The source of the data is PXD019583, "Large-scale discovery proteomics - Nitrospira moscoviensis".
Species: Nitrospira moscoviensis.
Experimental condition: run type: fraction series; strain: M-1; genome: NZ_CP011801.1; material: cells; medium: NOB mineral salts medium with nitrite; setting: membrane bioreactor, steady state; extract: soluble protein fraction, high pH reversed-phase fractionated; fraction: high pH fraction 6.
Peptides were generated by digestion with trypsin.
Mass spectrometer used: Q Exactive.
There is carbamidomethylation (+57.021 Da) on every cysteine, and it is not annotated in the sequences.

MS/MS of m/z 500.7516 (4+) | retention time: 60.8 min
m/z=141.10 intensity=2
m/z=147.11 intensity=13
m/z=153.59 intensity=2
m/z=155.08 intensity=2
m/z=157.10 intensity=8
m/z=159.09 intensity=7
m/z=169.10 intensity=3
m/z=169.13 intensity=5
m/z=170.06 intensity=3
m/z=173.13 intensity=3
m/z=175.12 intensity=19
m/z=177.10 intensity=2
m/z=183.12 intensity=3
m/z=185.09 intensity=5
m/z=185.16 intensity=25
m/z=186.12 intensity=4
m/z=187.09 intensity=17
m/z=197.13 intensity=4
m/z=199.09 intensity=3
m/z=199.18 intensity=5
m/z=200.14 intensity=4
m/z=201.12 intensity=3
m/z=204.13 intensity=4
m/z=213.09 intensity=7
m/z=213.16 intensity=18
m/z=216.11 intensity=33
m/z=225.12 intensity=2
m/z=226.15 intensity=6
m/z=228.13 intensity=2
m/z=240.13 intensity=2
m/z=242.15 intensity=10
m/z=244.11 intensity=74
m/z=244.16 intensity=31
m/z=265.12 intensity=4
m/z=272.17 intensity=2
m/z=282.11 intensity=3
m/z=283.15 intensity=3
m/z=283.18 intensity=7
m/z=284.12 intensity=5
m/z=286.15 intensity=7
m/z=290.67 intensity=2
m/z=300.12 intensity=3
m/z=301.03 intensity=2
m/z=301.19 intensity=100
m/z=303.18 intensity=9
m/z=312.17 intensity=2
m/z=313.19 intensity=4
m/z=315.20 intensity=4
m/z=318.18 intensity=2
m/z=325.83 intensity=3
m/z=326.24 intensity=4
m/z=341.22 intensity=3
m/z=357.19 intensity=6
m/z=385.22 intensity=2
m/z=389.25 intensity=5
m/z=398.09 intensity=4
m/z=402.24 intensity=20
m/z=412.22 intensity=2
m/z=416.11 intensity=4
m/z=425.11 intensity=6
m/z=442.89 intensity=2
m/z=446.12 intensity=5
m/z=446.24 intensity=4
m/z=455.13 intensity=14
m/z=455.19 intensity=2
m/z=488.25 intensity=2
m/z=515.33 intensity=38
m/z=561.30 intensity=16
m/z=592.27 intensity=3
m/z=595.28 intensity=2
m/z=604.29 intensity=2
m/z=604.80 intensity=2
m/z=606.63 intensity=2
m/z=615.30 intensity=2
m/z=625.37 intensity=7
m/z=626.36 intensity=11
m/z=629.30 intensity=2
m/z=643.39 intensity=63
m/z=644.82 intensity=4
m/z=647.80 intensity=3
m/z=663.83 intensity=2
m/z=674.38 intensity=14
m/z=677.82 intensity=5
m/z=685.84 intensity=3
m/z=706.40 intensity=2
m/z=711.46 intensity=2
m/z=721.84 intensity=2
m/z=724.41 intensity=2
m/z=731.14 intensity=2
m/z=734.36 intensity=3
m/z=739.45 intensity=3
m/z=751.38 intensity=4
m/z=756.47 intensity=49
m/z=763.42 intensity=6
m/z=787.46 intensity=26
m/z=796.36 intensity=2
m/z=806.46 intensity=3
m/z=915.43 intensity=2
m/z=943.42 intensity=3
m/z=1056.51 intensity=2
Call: SPDAKPVEEHFGFLMAPK (prob. 90%)
Modifications: none | Elemental formula: C92H138N22O26S | Calculated monoisotopic mass: 1998.9873 Da | Matched intensity: 11% | Bonds covered: 9 of 17 | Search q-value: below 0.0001 | Protein match: Putative Cytochrome P450 (NITMOv2_0520, A0A0K2G7L5) | Residues: 467-484 | Precursor neutral mass: 1998.977 Da | Order not shown by the fragments: S1-P2, A4-K5, P6-F11, F13-L14
Peak labels:
ion	m/z
y2	244.16
y1	147.11
a2	157.10
y2-H2O	226.15
y7	763.42
b2	185.09
y13++	751.38
y3	315.20
y4	446.24
b3	300.12
b12++	647.80
b3-H2O	282.11
y6	706.40
Apparently also in the isolation window: GWIQLVQR, 2+, precursor 500.29. Ions: y1 175.12, b2 244.11, y2 303.18, b3 357.19, y3 402.24, y4 515.33, y5 643.39, y6 756.47